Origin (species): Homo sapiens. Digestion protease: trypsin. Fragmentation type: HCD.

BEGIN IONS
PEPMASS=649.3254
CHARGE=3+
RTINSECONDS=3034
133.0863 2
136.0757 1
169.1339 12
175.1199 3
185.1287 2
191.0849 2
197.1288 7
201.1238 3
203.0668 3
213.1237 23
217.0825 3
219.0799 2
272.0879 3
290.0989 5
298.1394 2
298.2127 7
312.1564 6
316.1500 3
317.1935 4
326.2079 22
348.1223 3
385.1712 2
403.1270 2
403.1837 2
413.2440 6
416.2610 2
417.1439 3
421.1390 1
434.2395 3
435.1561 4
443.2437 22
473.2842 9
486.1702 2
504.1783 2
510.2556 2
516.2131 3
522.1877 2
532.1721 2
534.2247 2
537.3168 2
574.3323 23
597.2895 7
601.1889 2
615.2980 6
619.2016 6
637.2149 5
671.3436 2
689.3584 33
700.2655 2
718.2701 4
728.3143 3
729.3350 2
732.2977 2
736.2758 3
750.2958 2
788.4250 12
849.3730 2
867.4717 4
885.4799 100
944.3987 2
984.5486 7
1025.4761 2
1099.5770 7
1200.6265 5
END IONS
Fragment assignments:
y1: 175.1199
y3: 317.1935
y4: 416.2610
y5: 473.2842
y6: 574.3323
y7: 689.3584
y8: 788.4250
y9: 885.4799
y9 2+: 443.2437
y10: 984.5486
y11: 1099.5770
y12: 1200.6265
b2: 213.1237
b3: 326.2079
b4: 413.2440
b6: 615.2980
y7-H2O: 671.3436
y9-H2O: 867.4717
y9-H2O 2+: 434.2395
b5-H2O: 510.2556
b6-H2O: 597.2895
b9-H2O: 944.3987
a2: 185.1287
a3: 298.2127
int VP-CO: 169.1339
int SM-CO: 191.0849
int VP: 197.1288
int LS: 201.1238
int SD: 203.0668
int TD: 217.0825
int SM: 219.0799
int SDS-H2O: 272.0879
int SDS: 290.0989
int LSD-H2O: 298.1394
int DVP: 312.1564
int LSD: 316.1500
int MTD: 348.1223
int LSDS: 403.1837
int SDSM: 421.1390
int DSMT: 435.1561
Leading candidate: (ac)-GLLSDSMTDVPVDTGVAAR
Estimated probability: 99%
Alternative assignments: none
PTMs: acetylation on the N-terminus; Calculated monoisotopic mass: 1944.9463 Da; From protein: Tumor protein D54 (TPD52L2, O43399); Neutral mass: 1944.954 Da; Residues the ladder does not order: G1-L2, D5-S6